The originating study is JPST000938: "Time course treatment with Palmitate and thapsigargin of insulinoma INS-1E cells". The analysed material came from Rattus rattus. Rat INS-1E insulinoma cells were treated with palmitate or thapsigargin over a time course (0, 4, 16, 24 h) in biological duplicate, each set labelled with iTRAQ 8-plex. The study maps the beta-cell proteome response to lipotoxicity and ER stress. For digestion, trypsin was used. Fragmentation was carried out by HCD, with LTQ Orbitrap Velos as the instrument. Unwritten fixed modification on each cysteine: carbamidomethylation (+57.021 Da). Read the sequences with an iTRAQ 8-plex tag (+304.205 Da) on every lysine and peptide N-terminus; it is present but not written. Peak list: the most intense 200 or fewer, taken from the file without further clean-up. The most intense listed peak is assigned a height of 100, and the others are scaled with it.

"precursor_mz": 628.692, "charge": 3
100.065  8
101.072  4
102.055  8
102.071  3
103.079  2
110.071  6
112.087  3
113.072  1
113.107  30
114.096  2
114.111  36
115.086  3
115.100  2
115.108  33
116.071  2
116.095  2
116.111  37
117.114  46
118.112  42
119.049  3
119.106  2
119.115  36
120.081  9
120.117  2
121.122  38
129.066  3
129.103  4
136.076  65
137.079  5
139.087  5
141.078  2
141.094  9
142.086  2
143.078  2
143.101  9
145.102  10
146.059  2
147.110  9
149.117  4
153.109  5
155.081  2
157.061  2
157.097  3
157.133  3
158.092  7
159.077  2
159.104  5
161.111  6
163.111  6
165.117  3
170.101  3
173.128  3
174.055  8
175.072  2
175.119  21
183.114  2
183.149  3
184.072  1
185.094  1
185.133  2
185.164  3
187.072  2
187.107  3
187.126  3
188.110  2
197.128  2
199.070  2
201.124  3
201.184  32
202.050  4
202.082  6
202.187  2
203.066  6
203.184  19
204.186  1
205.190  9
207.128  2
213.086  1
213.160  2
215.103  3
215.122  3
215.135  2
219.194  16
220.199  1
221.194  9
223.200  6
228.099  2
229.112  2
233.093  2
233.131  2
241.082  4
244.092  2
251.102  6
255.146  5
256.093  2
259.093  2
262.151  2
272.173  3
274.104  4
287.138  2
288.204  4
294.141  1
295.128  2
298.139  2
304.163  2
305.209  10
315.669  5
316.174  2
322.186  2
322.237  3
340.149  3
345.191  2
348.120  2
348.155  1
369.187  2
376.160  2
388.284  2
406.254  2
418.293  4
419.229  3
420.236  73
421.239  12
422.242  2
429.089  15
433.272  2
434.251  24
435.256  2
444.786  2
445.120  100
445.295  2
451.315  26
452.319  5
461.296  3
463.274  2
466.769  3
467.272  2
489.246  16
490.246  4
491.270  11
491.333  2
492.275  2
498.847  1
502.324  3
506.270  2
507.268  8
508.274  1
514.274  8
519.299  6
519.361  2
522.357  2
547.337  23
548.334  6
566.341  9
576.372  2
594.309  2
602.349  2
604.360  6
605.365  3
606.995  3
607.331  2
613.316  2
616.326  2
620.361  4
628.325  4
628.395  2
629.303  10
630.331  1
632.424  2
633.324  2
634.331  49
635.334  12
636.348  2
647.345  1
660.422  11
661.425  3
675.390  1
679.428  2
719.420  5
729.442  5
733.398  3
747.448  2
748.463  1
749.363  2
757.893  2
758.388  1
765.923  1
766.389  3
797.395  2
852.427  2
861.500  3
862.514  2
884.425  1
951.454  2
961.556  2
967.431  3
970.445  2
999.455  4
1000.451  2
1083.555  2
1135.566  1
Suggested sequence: unassigned
Observed mass: 1883.054 Da